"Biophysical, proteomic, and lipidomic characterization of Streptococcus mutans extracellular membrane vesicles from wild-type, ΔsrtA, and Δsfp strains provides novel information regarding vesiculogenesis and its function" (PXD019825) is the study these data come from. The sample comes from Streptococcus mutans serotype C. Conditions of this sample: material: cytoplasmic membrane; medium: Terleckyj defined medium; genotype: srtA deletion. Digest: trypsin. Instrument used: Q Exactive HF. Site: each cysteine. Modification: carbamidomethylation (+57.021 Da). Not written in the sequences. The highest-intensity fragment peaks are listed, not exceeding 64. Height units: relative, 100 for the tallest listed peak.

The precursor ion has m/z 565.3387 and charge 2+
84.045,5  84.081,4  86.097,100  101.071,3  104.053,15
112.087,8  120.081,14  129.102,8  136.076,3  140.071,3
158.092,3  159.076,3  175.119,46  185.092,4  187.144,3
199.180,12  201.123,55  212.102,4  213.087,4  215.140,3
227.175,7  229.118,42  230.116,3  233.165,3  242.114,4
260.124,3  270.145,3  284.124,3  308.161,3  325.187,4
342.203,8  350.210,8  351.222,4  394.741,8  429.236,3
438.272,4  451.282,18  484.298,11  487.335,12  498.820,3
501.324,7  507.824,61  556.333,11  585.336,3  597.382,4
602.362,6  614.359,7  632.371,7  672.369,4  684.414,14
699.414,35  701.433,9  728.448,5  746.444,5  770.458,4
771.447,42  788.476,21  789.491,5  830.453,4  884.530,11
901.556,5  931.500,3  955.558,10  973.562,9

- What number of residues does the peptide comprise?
  Its length is 10 residues.

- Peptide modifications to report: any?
  Negative.

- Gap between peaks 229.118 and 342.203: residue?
  For a gap of 113.085, the match is leucine or isoleucine (L/I), with residue mass 113.084.

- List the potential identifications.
  DLISSLGLRR
Reliability: confident, 99%
Other contenders: none found

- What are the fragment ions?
  imm(L/I) 86.097, imm(R-17) 112.087, y1-17 158.092, y1 175.119, int(LI-28) 199.180, a2 201.123, int(LI) 227.175, b2 229.118, b3 342.203, y6^2 351.222, y7^2 394.741, b4 429.236, y8^2 451.282, y4-17 484.298, y9-18^2 498.820, y4 501.324, y9^2 507.824, parent-18^2 556.333, y5-17 597.382, y6-17 684.414, y6 701.433, y7-18 770.458, y7-17 771.447, y7 788.476, y8-17 884.530, y8 901.556, b9 955.558
Another precursor seems to contribute: QTLLFSATMPDAIKR, 3+, precursor 564.64. Ions: y4 487.335, y5 602.362, y6 699.414, y7 830.453, y8 931.500